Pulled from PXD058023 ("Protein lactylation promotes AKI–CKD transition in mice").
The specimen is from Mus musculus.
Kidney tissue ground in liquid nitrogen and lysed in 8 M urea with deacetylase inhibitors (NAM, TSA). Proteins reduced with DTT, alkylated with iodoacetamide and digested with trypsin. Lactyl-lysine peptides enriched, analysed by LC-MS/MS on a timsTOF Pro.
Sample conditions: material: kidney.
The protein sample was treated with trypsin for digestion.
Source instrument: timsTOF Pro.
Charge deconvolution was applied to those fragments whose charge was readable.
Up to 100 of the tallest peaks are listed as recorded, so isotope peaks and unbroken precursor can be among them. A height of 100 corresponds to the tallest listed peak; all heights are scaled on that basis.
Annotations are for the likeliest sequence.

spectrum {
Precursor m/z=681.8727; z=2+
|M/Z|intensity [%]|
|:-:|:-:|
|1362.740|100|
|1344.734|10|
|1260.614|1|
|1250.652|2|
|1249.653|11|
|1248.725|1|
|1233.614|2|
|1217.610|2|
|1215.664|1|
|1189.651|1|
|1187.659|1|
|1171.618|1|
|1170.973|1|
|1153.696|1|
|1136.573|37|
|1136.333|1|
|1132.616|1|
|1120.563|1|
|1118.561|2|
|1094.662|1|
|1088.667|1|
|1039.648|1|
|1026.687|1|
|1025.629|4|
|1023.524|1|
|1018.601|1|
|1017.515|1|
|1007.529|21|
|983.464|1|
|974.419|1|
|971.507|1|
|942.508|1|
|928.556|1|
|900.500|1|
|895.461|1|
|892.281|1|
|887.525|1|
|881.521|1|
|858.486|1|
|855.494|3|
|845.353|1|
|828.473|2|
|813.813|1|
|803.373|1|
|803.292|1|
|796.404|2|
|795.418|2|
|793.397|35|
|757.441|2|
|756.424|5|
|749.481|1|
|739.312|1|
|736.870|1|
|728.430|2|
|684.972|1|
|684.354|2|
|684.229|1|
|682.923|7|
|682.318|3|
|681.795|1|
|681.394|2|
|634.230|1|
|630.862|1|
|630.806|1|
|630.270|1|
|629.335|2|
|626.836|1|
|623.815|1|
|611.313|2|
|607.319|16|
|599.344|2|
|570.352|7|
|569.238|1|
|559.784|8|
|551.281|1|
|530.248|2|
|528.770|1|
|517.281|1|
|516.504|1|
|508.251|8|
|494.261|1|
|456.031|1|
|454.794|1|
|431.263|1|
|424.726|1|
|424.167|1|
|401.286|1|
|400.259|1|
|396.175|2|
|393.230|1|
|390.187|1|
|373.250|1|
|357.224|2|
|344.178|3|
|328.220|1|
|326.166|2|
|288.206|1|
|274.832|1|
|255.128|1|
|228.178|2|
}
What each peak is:
  508.251 y4
  607.319 y5
  793.397 y6
  1007.529 y7
  1136.573 y8
  1249.653 y9
  570.352 b4
  756.424 b5
  855.494 b6
  1118.561 y8-H2O
  559.784 y8-H2O++
  328.220 a3
  728.430 a5
  1362.740 prec
  344.178 int(EK(+86.04))
  1250.652 y9 iso1
Proposed sequence: IIEK(+86.04)WVDFAR
Probability correct: 0.90
Not ruled out: n/a
Modifications: hydroxyisobutyrylation on K4; Theoretical neutral mass: 1361.7343 Da; Mass error: -2.6 ppm; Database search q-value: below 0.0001; From protein: Branched-chain alpha-ketoacid dehydrogenase kinase (Bckdk, O55028); Residues whose order the peaks leave open: D7-R10